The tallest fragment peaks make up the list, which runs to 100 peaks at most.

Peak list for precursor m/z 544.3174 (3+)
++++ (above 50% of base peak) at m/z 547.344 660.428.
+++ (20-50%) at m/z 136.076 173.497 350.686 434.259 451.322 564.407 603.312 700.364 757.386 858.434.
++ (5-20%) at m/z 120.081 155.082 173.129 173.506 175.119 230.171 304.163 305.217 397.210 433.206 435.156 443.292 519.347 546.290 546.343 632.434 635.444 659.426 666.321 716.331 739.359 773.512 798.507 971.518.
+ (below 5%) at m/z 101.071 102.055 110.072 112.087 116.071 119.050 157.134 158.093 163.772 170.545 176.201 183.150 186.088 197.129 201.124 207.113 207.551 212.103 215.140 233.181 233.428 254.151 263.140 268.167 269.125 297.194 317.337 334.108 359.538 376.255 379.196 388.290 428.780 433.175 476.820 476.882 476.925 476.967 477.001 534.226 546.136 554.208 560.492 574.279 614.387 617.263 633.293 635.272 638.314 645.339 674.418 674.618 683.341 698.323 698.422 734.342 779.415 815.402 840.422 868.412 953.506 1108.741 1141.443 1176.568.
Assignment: (tmtpro)-ELLLTGPGLEER
Certainty: secure
Other possibilities: -
Theoretical neutral mass: 1629.9262 Da
Share of listed intensity explained: 59%
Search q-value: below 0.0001
Source protein: Leucine-rich repeat-containing protein 47 (Lrrc47, Q505F5)
Residues: 25-36
Protein's organism: Mus musculus
Residues whose order the peaks leave open: none
Interpreted peaks: 102.055 is E immonium | 112.087 is R-NH3 immonium | 155.082 is GP internal | 158.093 is y1-NH3 | 175.119 is y1 | 197.129 is LT-H2O internal | 212.103 is GPG internal | 215.140 is LT internal | 268.167 is PGL internal | 304.163 is y2 | 305.217 is tag ion | 350.686 is y6++ | 379.196 is y7++ | 397.210 is PGLE internal | 433.206 is y3 | 434.259 is b1 | 519.347 is a2 | 546.290 is y4 | 547.344 is b2 | 603.312 is y5 | 632.434 is a3 | 660.428 is b3 | 683.341 is y6-NH3 | 700.364 is y6 | 757.386 is y7 | 773.512 is b4 | 840.422 is y8-H2O | 858.434 is y8 | 953.506 is y9-H2O | 971.518 is y9

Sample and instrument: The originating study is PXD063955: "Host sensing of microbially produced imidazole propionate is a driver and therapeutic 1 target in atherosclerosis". This sample is of Mus musculus origin. Proteolysis was carried out with trypsin. Instrument = Orbitrap Fusion; fragmentation = HCD.